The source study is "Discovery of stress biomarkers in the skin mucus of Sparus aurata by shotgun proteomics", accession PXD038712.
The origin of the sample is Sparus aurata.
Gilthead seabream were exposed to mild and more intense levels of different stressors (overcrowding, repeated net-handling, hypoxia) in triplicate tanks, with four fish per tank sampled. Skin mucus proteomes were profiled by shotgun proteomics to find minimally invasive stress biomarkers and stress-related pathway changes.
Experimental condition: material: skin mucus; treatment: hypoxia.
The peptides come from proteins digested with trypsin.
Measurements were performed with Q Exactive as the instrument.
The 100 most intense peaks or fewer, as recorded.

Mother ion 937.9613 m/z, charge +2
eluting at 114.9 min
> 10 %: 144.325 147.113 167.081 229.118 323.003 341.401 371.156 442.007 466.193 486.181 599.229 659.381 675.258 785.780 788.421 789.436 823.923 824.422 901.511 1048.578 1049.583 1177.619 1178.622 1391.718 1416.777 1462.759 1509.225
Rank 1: [+42.0106]-ADPSADVEFLEGAEVRK
Confidence in the match: 99%
Elemental formula: C81H127N21O30
Precursor mass error: +1.2 ppm
Protein's organism: Sparus aurata
Residues whose order the peaks leave open: A1-D2, P3-S4, G12-R16
Explained peaks: y1 = 147.113 | VE internal = 229.118 | DPSA internal = 371.156 | b5-H2O = 466.193 | b6 = 599.229 | y6 = 659.381 | y7 = 788.421 | y15^2 = 823.923 | y15^2 13C = 824.422 | y8 = 901.511 | y9 = 1048.578 | y9 13C = 1049.583 | y10 = 1177.619 | y10 13C = 1178.622 | y12 = 1391.718 | y13 = 1462.759